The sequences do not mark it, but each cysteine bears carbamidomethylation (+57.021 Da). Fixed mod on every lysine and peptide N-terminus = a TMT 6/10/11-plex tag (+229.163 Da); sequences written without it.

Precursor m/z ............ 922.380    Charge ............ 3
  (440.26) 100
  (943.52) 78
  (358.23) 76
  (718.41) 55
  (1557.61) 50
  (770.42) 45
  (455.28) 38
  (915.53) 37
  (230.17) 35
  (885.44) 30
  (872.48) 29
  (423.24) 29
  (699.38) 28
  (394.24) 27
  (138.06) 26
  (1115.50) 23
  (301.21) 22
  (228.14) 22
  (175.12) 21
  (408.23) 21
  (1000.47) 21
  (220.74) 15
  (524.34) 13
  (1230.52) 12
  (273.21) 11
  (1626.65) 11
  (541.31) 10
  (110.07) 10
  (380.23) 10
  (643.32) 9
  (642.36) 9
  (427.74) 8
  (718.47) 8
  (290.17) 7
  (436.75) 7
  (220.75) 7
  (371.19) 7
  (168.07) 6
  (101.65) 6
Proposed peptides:
- AGPPPS[+79.9663]PGAPS[+79.9663]DDDDDDAGTTPPAR, 99%
Modified residues: phosphorylation on S6 and phosphorylation on S11
Chemical formula: C105[13C]4H168N29[15N]O50P2
Calculated monoisotopic mass: 2764.1105 Da
Bonds covered: 13 of 24
Source protein: Beta-1 adrenergic receptor (Adrb1, P34971)
Observed mass: 2764.118 Da
Order not shown by the fragments: P4-D13, P22-A24
Peak assignments:
  (440.26) 100 y4+
  (943.52) 78 b9-H3PO4+
  (358.23) 76 b2+
  (718.41) 55 b6-H3PO4+
  (1557.61) 50 ?
  (770.42) 45 y8+
  (455.28) 38 b3+
  (915.53) 37 ?
  (230.17) 35 intact tag
  (885.44) 30 y9+
  (872.48) 29 b8-H3PO4+
  (423.24) 29 y4-NH3+
  (699.38) 28 y7+
  (394.24) 27 ?
  (138.06) 26 ?
  (1115.50) 23 y11+
  (301.21) 22 b1+
  (228.14) 22 y2-H2O+
  (175.12) 21 y1+
  (408.23) 21 ?
  (1000.47) 21 y10+
  (220.74) 15 ?
  (524.34) 13 ?
  (1230.52) 12 y12+
  (273.21) 11 a1+
  (1626.65) 11 y16-H3PO4+
  (541.31) 10 y5+
  (110.07) 10 ?
  (380.23) 10 ?
  (643.32) 9 ?
  (642.36) 9 y6+
  (427.74) 8 ?
  (718.47) 8 ?
  (290.17) 7 ?
  (436.75) 7 ?
  (220.75) 7 ?
  (371.19) 7 ?
  (168.07) 6 ?
  (101.65) 6 ?

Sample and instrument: Derived from Mus musculus. Sample conditions: method: TMT labelled, phosphopeptide enrichment, LC-MS/MS. Proteins were digested with trypsin. For these spectra the fragmentation method was HCD.